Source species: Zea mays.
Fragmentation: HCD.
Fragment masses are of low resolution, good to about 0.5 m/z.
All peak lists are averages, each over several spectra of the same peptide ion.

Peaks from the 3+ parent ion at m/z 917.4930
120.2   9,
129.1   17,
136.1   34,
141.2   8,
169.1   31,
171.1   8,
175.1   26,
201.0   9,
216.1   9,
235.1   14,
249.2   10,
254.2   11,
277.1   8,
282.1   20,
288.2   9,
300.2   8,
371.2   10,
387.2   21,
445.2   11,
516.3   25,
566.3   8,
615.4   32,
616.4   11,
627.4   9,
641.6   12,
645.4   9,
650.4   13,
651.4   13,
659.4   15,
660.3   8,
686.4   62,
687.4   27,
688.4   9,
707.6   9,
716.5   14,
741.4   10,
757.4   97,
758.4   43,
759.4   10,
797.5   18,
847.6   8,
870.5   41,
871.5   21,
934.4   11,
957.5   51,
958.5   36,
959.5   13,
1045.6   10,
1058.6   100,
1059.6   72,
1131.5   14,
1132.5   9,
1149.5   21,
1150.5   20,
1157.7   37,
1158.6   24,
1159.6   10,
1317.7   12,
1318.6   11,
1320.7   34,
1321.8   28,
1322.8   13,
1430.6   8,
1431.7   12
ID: EKLDSTM(+15.99)ISQPAIYVTSLAAVEVLR (high)
Modifications: oxidation on M7; Chemical formula: C121H204N30O40S; Bonds covered: 16 of 24; Residues the ladder does not order: E1-L3, D4-I8, S9-Q10, P11-A12
Fragment matches:
imm. Y	136.1
y(1)	175.1
y(2)	288.2
b(3)	371.2
y(3)	387.2
y(4)	516.3
b(10)-H2O++	566.3
y(5)	615.4
y(5) isotope	616.4
b(12)-H2O++	650.4
b(12)++	659.4
y(6)	686.4
y(6) isotope	687.4
y(7)	757.4
y(7) isotope	758.4
b(14)++	797.5
y(8)	870.5
y(8) isotope	871.5
b(8)	934.4
y(9)	957.5
y(9) isotope	958.5
y(10)	1058.6
y(10) isotope	1059.6
b(10)-H2O	1131.5
b(10)	1149.5
y(11)	1157.7
y(11) isotope	1158.6
b(12)	1317.7
b(12) isotope	1318.6
y(12)	1320.7
y(12) isotope	1321.8
b(13)	1430.6